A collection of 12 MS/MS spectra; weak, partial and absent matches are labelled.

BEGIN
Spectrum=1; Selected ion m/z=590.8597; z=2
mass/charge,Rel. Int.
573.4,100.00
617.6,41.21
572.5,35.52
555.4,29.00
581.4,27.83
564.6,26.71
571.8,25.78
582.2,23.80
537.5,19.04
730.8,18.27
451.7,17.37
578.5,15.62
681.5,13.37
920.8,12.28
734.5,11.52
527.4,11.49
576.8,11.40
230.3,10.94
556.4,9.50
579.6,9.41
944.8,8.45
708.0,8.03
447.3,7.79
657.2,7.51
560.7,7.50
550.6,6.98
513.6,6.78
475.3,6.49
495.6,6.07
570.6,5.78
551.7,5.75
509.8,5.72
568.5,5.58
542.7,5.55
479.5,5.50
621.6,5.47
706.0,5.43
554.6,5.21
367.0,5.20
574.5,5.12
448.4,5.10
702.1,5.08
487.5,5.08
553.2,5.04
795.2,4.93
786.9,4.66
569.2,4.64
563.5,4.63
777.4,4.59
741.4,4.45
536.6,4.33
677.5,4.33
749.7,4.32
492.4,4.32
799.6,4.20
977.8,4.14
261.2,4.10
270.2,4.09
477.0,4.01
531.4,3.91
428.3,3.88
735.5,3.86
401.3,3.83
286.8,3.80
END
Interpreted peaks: nothing assigned
Match: no peptide assigned
Observed mass: 1179.705 Da

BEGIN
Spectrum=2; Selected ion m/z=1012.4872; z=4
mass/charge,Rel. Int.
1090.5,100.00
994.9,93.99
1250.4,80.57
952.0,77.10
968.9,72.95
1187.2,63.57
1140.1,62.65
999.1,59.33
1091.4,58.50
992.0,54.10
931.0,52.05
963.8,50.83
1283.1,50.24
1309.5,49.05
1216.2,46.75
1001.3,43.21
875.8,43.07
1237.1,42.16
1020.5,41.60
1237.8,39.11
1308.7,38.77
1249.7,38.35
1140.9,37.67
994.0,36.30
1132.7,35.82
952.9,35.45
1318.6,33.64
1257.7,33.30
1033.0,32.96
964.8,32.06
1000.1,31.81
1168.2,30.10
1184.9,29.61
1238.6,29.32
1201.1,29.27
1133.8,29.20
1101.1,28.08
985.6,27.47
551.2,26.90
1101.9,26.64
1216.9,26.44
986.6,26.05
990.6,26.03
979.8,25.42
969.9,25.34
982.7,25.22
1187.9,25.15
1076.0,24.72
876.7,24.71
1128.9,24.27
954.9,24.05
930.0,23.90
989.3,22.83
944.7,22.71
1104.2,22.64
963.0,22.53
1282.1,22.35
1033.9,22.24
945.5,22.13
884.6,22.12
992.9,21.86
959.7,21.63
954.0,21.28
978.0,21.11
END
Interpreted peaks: nothing assigned
Match: no confident match
Observed mass: 4045.920 Da

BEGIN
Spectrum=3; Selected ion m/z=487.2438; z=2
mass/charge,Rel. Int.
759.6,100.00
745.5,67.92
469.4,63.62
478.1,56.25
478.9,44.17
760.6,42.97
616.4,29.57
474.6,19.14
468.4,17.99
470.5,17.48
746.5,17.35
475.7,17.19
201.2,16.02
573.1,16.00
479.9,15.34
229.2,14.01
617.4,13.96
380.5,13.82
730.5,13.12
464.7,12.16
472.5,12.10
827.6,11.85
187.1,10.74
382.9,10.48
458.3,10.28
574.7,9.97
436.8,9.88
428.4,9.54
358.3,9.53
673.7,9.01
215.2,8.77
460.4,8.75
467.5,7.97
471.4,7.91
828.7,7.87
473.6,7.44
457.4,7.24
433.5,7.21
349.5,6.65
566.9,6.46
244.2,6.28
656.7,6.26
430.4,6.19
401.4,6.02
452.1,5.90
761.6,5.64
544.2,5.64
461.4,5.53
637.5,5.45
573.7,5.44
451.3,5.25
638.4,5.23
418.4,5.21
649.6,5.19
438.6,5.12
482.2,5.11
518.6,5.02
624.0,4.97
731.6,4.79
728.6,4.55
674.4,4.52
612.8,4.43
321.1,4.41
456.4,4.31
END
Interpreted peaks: 201.2: a2, 229.2: b2, 244.2: y2, 358.3: b3, 430.4: y3, 478.1: precursor-18^2, 616.4: y4, 617.4: y4+i, 730.5: b5, 731.6: b5+i, 745.5: y5, 746.5: y5+i, 827.6: b6, 828.7: b6+i
Match: DLEWWPK - tentative
Observed mass: 972.473 Da

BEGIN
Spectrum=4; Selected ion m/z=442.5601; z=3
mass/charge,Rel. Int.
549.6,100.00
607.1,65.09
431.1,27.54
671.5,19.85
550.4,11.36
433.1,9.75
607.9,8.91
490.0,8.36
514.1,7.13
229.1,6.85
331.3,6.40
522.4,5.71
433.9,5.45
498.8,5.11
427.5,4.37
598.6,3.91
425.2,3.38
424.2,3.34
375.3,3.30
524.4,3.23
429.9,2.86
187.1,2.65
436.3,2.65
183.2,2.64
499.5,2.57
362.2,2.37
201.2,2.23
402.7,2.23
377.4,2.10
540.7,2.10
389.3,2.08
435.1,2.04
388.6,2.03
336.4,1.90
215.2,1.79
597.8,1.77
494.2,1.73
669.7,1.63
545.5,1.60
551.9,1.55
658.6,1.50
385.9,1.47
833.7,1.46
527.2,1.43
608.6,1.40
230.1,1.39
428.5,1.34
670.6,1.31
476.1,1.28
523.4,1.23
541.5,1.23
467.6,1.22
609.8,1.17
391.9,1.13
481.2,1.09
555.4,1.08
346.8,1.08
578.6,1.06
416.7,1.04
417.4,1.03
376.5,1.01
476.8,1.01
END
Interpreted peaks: 201.2: a2, 229.1: b2, 375.3: y3, 376.5: y3+i, 402.7: b7^2, 514.1: y8^2, 522.4: y4, 523.4: y4+i, 549.6: y9^2, 607.1: y10^2
Match: LDAGHYFFSLR - good
Explained intensity: 51%
Observed mass: 1324.658 Da
Order not fixed by the main ion series: G4-F7, S9-R11

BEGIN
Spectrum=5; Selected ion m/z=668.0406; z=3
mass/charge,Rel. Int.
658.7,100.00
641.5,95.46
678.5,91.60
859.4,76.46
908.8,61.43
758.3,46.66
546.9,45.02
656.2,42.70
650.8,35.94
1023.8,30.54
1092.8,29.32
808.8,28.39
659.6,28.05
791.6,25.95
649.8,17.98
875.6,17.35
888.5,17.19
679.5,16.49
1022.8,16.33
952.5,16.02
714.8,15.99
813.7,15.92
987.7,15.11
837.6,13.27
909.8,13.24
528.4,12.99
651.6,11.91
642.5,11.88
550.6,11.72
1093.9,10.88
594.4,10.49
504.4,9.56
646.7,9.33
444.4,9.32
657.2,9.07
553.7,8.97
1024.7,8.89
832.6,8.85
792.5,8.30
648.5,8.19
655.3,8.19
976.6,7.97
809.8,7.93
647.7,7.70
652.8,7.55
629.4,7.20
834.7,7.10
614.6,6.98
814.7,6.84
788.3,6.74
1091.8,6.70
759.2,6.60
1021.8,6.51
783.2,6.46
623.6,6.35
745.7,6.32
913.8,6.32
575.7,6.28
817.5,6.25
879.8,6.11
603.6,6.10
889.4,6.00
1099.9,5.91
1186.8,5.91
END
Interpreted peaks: 550.6: y10^2, 614.6: y11^2, 714.8: y13^2, 758.3: y14^2, 808.8: y15^2, 859.4: y16^2, 908.8: y17^2, 952.5: y18^2
Match: VSVTTSSLKPEQVLEAVSK - tentative
Observed mass: 2001.100 Da

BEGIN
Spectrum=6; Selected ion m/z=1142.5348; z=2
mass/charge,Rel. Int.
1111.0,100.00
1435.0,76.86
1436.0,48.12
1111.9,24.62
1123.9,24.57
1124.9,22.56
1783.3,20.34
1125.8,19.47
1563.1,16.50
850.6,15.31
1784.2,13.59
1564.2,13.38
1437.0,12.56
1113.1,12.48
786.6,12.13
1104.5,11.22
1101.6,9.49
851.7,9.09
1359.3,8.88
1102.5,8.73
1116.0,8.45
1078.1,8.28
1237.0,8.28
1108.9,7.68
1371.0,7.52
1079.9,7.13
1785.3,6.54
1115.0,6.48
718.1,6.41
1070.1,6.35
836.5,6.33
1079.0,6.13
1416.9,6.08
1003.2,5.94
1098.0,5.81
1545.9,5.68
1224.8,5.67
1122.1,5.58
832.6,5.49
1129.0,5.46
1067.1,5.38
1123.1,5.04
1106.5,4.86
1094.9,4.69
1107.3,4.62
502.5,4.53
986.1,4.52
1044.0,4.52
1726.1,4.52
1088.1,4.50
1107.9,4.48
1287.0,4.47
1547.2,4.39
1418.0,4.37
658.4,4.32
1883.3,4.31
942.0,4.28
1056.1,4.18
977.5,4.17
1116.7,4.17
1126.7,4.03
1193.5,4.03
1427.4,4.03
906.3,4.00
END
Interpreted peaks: nothing assigned
Match: unknown
Observed mass: 2283.055 Da

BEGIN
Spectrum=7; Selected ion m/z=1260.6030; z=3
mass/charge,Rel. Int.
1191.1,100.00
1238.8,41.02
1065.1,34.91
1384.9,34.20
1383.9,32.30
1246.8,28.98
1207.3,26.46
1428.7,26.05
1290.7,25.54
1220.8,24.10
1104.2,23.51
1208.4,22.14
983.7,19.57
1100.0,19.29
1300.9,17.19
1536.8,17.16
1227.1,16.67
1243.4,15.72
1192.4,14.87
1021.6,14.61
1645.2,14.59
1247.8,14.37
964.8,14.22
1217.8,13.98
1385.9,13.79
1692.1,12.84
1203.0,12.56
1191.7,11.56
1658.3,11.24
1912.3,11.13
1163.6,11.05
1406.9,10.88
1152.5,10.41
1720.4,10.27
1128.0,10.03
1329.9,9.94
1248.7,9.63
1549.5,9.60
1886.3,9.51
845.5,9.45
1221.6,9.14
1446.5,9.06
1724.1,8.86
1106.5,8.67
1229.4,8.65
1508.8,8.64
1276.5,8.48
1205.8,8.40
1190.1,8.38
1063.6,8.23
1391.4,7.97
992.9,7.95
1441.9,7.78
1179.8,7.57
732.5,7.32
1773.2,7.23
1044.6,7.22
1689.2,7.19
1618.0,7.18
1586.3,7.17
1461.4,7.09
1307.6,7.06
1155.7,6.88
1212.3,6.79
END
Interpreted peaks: nothing assigned
Match: no confident match
Observed mass: 3778.787 Da

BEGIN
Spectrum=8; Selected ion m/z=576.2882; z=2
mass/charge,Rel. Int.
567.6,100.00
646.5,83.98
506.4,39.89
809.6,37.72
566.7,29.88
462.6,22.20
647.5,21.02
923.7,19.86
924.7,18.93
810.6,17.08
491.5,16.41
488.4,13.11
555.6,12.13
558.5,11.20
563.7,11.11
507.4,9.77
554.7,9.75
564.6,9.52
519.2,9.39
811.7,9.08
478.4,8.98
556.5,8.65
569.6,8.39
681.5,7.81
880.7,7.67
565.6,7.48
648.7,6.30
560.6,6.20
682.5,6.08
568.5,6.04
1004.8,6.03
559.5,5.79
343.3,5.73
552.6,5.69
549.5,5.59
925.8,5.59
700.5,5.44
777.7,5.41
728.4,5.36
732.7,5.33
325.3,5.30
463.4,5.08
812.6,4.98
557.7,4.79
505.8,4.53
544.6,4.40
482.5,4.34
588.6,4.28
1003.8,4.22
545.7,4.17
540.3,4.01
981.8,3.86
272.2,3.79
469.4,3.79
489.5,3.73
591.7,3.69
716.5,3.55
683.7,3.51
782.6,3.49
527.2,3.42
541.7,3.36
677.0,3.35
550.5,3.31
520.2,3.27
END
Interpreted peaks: 272.2: b3, 325.3: b4-18, 343.3: b4, 462.6: y4, 478.4: a5, 488.4: b5-18, 489.5: b5-18+i, 491.5: y9^2, 506.4: b5, 507.4: b5+i, 549.5: y5, 567.6: precursor-18^2, 646.5: y6, 647.5: y6+i, 809.6: y7, 810.6: y7+i, 880.7: y8, 981.8: y9
Match: GLTAYPSETGR - fair
Observed mass: 1150.562 Da

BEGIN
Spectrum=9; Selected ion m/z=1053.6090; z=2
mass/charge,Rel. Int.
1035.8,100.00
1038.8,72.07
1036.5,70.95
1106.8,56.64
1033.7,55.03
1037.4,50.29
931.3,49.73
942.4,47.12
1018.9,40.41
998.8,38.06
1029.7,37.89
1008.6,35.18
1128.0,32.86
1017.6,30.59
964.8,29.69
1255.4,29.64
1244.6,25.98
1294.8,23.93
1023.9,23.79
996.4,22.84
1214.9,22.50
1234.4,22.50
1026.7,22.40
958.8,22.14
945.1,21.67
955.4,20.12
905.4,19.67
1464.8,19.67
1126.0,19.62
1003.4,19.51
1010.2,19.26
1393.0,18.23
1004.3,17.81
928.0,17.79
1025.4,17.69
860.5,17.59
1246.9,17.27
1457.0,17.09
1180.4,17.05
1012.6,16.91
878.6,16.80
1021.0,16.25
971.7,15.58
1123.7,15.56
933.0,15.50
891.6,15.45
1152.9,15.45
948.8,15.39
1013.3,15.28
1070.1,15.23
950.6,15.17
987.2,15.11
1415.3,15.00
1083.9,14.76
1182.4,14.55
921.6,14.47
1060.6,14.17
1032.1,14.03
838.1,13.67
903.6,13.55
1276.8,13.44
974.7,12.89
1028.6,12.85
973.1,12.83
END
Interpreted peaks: nothing assigned
Match: unidentified
Observed mass: 2105.203 Da

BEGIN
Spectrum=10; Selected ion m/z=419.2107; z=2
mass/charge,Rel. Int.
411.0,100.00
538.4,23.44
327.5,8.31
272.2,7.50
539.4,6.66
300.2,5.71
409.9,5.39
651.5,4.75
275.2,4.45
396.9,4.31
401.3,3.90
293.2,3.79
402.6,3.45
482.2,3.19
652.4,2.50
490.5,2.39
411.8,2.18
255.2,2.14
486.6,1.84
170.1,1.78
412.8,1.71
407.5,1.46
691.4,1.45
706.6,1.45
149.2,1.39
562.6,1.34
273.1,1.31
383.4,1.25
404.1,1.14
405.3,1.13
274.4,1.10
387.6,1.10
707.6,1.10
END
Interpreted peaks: nothing assigned
Match: no peptide assigned
Observed mass: 836.407 Da

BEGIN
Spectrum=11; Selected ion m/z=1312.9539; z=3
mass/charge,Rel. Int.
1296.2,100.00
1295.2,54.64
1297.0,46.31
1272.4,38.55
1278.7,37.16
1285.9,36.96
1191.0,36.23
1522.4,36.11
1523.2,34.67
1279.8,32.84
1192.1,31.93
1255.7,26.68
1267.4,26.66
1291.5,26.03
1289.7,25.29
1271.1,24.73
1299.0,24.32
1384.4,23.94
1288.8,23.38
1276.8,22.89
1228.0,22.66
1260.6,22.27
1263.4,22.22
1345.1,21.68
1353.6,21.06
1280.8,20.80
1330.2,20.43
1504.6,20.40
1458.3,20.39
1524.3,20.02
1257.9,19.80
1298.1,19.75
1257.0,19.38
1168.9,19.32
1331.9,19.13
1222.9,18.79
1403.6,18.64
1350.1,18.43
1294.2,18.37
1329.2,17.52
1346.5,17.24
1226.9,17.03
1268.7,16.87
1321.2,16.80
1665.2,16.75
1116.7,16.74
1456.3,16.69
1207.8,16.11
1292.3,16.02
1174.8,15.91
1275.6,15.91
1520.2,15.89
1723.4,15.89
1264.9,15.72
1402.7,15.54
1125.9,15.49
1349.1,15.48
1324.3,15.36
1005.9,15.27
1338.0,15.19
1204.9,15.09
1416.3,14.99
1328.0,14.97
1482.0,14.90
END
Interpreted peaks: nothing assigned
Match: unidentified
Observed mass: 3935.840 Da

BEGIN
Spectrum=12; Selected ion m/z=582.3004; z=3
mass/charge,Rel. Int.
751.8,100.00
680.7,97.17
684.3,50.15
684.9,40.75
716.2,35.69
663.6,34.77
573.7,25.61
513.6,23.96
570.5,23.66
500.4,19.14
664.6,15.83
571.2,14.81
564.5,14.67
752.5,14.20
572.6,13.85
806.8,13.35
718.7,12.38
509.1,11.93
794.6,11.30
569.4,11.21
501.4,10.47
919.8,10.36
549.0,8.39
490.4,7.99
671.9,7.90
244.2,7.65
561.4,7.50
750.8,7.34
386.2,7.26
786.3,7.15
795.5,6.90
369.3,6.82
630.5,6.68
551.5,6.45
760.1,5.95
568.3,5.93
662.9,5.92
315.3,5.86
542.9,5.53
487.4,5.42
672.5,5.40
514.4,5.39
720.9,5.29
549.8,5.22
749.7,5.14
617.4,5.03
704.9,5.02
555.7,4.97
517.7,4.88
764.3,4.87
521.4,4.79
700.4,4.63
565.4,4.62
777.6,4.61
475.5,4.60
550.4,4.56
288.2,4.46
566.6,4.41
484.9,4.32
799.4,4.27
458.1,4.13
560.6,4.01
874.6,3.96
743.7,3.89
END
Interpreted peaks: 244.2: b2, 288.2: y2, 315.3: b3, 484.9: b9^2, 680.7: y11^2, 716.2: y12^2, 751.8: y13^2
Match: DQAAPLKEDFNIDLR - tentative
Observed mass: 1743.879 Da

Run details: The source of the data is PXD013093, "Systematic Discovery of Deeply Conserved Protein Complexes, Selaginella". Organism(s): Selaginella moellendorffii. Co-fractionation mass spectrometry of a native protein extract from the spike moss Selaginella moellendorffii to discover conserved protein complexes. One extract from green tissue was separated by size exclusion chromatography and by a triple-column ion exchange series, and each fraction was analysed by LC-MS/MS. The digesting enzyme was trypsin. Recorded on Orbitrap Fusion Lumos. Fragment tolerance: 0.5 m/z.